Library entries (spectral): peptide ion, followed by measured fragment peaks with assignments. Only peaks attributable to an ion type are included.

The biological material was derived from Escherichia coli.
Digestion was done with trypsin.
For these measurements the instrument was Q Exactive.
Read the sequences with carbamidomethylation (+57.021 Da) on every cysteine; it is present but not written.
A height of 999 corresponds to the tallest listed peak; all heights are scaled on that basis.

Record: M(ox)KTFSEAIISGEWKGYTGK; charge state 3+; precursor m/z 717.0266
(120.081,172) Imm-F
(129.102,814) y1-H2O
(147.113,254) y1
(159.092,171) Imm-W
(212.139,309) b2-CH4SO
(276.137,307) b2
(525.266,441) y5
(653.361,323) y6
(811.366,667) b7
(813.414,271) y15^2
(839.442,569) y7
(860.452,235) b8-CH4SO
(924.449,479) b8
(937.473,285) y17^2
(937.972,406) y17^2+i
(1025.505,460) y9
(1112.540,999) y10
(1225.619,418) y11
Est. probability: 0.99